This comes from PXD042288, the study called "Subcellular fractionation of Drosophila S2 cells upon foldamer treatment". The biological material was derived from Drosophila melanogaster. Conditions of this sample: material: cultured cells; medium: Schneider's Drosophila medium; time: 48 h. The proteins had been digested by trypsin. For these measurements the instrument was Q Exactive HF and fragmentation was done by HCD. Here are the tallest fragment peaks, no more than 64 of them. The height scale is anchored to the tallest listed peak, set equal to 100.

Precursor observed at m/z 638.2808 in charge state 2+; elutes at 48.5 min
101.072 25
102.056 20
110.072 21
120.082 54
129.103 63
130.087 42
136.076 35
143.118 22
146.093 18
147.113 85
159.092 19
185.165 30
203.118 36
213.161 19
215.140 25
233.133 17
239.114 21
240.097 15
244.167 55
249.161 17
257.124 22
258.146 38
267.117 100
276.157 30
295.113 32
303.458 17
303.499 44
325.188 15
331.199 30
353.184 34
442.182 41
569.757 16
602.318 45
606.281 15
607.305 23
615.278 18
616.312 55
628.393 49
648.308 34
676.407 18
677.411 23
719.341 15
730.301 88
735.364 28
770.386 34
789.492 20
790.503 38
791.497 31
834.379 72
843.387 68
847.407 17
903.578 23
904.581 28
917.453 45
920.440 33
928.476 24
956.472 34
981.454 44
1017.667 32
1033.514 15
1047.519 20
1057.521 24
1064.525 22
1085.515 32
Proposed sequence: M[Oxidation]FFWM[Oxidation]QEPK, 99%
PTMs: oxidation on M1 and oxidation on M5
Formula: C60H82N12O15S2
Calculated monoisotopic mass: 1274.5464 Da
Mass error: +0.5 ppm
Bonds covered: 5 of 8
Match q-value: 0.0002
Protein: Proteasomal ubiquitin receptor ADRM1 homolog (Rpn13, Q7K2G1)
Residues: 99-107
Assignments:
101.072,Imm-Q
102.056,Imm-E
120.082,Imm-F
129.103,y1-H2O
130.087,y1-NH3
147.113,y1
159.092,Imm-W
244.167,y2
267.117,a2
295.113,b2
442.182,b3
606.281,parent-CH4SO^2+
648.308,y5
770.386,y6-CH4SO
834.379,y6
917.453,y7-CH4SO
981.454,y7
1064.525,y8-CH4SO